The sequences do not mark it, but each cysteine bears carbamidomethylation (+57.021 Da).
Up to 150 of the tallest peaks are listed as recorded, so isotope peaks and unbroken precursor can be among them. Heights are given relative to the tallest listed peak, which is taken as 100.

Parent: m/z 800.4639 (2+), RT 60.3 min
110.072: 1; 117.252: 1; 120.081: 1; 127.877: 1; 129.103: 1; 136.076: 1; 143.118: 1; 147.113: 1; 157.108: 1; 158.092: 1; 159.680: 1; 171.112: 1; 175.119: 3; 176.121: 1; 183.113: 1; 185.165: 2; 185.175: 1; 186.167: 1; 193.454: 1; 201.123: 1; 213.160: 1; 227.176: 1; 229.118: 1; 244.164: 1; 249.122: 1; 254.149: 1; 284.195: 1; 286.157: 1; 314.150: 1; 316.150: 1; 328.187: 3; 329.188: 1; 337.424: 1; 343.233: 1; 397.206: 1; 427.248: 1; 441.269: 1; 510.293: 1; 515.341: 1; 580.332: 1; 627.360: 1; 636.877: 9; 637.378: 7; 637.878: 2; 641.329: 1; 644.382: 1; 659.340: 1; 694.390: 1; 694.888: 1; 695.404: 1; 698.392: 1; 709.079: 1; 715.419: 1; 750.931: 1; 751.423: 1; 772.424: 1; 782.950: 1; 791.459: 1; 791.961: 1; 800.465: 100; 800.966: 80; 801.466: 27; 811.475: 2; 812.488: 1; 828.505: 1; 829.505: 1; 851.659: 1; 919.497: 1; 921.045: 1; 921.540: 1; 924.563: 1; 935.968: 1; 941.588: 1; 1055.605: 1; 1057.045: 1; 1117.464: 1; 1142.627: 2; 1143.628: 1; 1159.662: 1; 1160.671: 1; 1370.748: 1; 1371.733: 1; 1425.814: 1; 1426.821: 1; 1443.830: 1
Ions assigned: 175.119 y_1+ | 515.341 y_4+ | 644.382 y_5+ | 715.419 y_6+ | 828.505 y_7+ | 941.588 y_8+ | 1159.662 y_10+ | 580.332 y_10++ | 636.877 y_11++ | 694.390 y_12++ | 750.931 y_13++ | 213.160 b_2+ | 328.187 b_3+ | 441.269 b_4+ | 659.340 b_6+ | 772.424 b_7+ | 1425.814 b_13+ | 157.108 y_1-H2O+ | 158.092 y_1-NH3+ | 627.360 y_5-NH3+ | 698.392 y_6-NH3+ | 811.475 y_7-NH3+ | 924.563 y_8-NH3+ | 1055.605 y_9-NH3+ | 1142.627 y_10-NH3+ | 1370.748 y_12-NH3+ | 510.293 b_5-H2O+ | 641.329 b_6-H2O+ | 185.165 a_2+ | 791.459 p-H2O++ | 800.465 p++ | 183.113 int. IS-H2O | 201.123 int. IS | 227.176 int. IL | 229.118 int. ID | 316.150 int. DIS | 176.121 y_1+ M+1 | 186.167 a_2+ M+1 | 329.188 b_3+ M+1 | 637.378 y_11++ M+1 | 637.878 y_11++ M+2 | 694.888 y_12++ M+1 | 800.966 p++ M+1 | 801.466 p++ M+2 | 829.505 y_7+ M+1 | 1143.628 y_10-NH3+ M+1 | 1160.671 y_10+ M+1 | 1426.821 b_13+ M+1
Candidate sequences: {"VIDISMILAEAIRR": "confident"}
Modifications: none; Backbone bonds with an ion: 10 of 13; Order taken from the database: S5-M6, A11-R13

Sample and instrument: The material is from Homo sapiens. How were the ions fragmented? By HCD.